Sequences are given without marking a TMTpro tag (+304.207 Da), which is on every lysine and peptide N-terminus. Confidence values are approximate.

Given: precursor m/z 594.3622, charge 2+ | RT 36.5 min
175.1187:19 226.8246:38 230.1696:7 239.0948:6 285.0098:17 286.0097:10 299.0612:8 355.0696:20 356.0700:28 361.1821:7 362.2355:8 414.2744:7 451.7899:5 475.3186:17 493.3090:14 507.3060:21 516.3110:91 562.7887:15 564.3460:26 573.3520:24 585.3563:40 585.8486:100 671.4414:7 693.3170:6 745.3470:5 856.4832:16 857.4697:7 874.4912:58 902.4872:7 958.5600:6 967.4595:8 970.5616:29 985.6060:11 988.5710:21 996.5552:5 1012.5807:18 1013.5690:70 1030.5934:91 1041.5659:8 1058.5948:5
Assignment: GLPVRGQ[Deamidated]R
Conf.: tentative
Labelled peaks:
175.1187 y1+
361.1821 y3+
362.2355 b1+
414.2744 b5++
475.3186 b2+
507.3060 b7++
585.3563 precursor-H2O++
585.8486 precursor-NH3++
671.4414 b4+

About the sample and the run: The proteins underwent trypsin digestion. Spectra were acquired on Orbitrap Fusion Lumos.